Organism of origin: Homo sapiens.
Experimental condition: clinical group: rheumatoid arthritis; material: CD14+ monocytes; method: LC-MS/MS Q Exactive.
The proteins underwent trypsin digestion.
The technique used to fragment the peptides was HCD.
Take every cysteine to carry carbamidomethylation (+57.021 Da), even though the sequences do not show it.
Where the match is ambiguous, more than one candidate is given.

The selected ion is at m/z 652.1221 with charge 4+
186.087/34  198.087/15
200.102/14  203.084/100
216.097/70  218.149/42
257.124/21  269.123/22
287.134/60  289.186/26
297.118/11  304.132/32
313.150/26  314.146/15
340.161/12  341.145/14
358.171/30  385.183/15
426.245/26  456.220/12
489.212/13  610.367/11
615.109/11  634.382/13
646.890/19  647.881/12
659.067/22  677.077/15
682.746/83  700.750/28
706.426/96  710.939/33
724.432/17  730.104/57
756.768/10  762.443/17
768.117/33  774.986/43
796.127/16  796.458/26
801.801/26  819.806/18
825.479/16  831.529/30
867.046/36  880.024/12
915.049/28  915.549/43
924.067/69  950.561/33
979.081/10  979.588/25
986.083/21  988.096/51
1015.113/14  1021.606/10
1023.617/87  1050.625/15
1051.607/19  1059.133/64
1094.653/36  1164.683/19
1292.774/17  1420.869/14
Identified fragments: 218.149 y2 +AK, 289.186 y3 +A, 426.245 y4 +H, 1164.683 y10, 1292.774 y11 +K, 646.890 y11 2+, 1420.869 y12 +K, 710.939 y12 2+, 774.986 y13 2+ +K, 831.529 y14 2+ +I, 867.046 y15 2+ +A, 924.067 y16 2+ +N, 988.096 y17 2+ +Q, 659.067 y17 3+, 1023.617 y18 2+ +A, 682.746 y18 3+, 1059.133 y19 2+ +A, 706.426 y19 3+, 1094.653 y20 2+ +A, 730.104 y20 3+, 768.117 y21 3+ +N, 801.801 y22 3+ +T, 825.479 y23 3+ +A, 203.084 b2 +MA, 304.132 b3 +T, 489.212 b5 +NA, 915.549 y16-NH3 2+, 979.588 y17-NH3 2+, 1050.625 y19-NH3 2+, 186.087 internal-NA, 198.087 internal-TN-H2O, 200.102 internal-AQ, 216.097 internal-TN, 257.124 internal-NAA, 269.123 internal-ATN-H2O, 287.134 internal-ATN, 314.146 internal-AQN, 358.171 internal-ATNA, 385.183 internal-AAQN
ID: MATNAAAQNAIKKKLVQRLEHAAK
Confidence: very high, 99%
Next best: none
Chemical formula: C112H197N37O32S
Calculated monoisotopic mass: 2604.4646 Da
Precursor error: -2.0 ppm
Intensity explained: 78%
Backbone bonds with an ion: 17 of 23
Source protein: Talin-1 (TLN1, Q9Y490)
Position in protein: 899-922
Taxon: Homo sapiens
Stretches of unproven order: L15-E20, A23-K24